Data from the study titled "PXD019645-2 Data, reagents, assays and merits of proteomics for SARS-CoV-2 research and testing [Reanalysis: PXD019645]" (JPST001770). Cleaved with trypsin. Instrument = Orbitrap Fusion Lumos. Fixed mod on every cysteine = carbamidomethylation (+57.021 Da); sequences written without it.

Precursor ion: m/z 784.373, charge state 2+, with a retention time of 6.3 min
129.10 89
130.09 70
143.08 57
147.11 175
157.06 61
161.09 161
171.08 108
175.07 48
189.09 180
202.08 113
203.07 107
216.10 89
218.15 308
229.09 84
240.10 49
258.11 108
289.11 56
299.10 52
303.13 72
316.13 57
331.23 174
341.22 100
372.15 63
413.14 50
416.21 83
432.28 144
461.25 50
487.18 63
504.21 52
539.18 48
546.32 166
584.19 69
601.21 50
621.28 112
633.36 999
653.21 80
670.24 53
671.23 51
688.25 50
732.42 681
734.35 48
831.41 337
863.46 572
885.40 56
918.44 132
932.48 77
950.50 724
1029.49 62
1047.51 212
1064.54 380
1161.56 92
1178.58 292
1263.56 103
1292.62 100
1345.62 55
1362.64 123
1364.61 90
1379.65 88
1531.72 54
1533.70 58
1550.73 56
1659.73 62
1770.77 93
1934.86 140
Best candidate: TSSNNNSMVSNTLAK
Conf.: 0.99
Also possible: n/a
Modified residues: none | Elemental formula: C61H106N20O26S | Backbone bonds with an ion: 13 of 14 | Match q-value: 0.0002 | Residues whose order the peaks leave open: T1-S2
Ions assigned: 147.11 (y1) | 218.15 (y2) | 331.23 (y3) | 432.28 (y4) | 546.32 (y5) | 633.36 (y6) | 732.42 (y7) | 863.46 (y8) | 950.50 (y9) | 1064.54 (y10) | 1178.58 (y11) | 1292.62 (y12) | 1379.65 (y13) | 189.09 (b2) | 504.21 (b5) | 129.10 (y1-H2O) | 130.09 (y1-NH3) | 932.48 (y9-H2O) | 1047.51 (y10-NH3) | 1161.56 (y11-NH3) | 1362.64 (y13-NH3) | 171.08 (b2-H2O) | 258.11 (b3-H2O) | 372.15 (b4-H2O) | 487.18 (b5-NH3) | 601.21 (b6-NH3) | 688.25 (b7-NH3) | 161.09 (a2) | 157.06 (internal SS-H2O) | 175.07 (internal SS) | 202.08 (internal SN) | 216.10 (internal NT) | 229.09 (internal NN) | 289.11 (internal SSN) | 303.13 (internal SNT) | 316.13 (internal SNN) | 416.21 (internal SNTL)
Likely interfering peptide: SDSQFQASHTGCQSPLCSAQR [z=3] - 203.07 (b2) | 461.25 (y4) | 621.28 (y5) | 831.41 (y7) | 918.44 (y8) | 1263.56 (y11) | 1364.61 (y12) | 1659.73 (y15) | 1934.86 (y17)